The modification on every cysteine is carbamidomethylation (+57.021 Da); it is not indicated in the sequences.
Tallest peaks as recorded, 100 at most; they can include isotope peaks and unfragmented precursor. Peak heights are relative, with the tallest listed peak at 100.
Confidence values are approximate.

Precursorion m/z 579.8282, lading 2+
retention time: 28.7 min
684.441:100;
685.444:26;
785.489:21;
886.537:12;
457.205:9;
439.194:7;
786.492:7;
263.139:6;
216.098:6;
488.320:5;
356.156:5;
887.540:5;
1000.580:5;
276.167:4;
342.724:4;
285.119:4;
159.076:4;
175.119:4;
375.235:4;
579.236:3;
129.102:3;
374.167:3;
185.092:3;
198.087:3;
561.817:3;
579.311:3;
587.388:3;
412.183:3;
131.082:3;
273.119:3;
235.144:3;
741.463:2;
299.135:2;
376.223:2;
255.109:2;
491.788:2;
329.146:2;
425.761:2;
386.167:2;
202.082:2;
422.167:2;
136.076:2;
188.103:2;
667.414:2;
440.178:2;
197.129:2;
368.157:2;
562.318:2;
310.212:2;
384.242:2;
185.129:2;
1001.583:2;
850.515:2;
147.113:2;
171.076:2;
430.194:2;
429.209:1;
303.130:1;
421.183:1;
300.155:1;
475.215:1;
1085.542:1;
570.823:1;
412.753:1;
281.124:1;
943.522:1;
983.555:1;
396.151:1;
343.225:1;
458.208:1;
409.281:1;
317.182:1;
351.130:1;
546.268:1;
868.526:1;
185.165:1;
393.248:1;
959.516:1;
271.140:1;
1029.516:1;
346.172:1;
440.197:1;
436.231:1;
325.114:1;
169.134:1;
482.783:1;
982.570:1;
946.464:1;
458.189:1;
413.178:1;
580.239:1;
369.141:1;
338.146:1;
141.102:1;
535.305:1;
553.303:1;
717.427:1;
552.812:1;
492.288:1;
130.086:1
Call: ASNTTPVLVTR
Estimated confidence: confident, 99%
Calculated mass: 1157.6404 Da; Error: +1.2 ppm; Share of listed intensity explained: 75%; Stretches of unproven order: A1-S2
Labelled peaks: 131.082 [a2], 159.076 [b2], 169.134 [PV-CO internal], 175.119 [y1], 188.103 [NT-CO internal], 197.129 [PV internal], 198.087 [NT-H2O internal], 202.082 [SN internal], 216.098 [NT internal], 255.109 [b3-H2O], 273.119 [b3], 276.167 [y2], 285.119 [SNT-H2O internal], 300.155 [TTP internal], 303.130 [SNT internal], 310.212 [PVL internal], 342.724 [y6(2+)], 343.225 [y6(2+) isotope], 346.172 [a4], 356.156 [b4-H2O], 374.167 [b4], 375.235 [y3], 384.242 [y7-H2O(2+)], 393.248 [y7(2+)], 409.281 [PVLV internal], 457.205 [b5-H2O], 458.189 [b5-NH3], 458.208 [b5-H2O isotope], 475.215 [b5], 488.320 [y4], 491.788 [y9-H2O(2+)], 492.288 [y9-H2O(2+) isotope], 535.305 [y10-H2O(2+)], 570.823 [prec-H2O(2+)], 587.388 [y5], 667.414 [y6-NH3], 684.441 [y6], 685.444 [y6 isotope], 785.489 [y7], 786.492 [y7 isotope], 868.526 [y8-H2O], 886.537 [y8], 887.540 [y8 isotope], 982.570 [y9-H2O], 983.555 [y9-NH3], 1000.580 [y9], 1001.583 [y9 isotope]

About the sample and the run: Organisms in this study: Sulfurospirillum multivorans and Sulfurospirillum cavolei NBRC 109482. The digest was prepared with trypsin. Mass spectrometer: Orbitrap Fusion. Fragmentation method: HCD.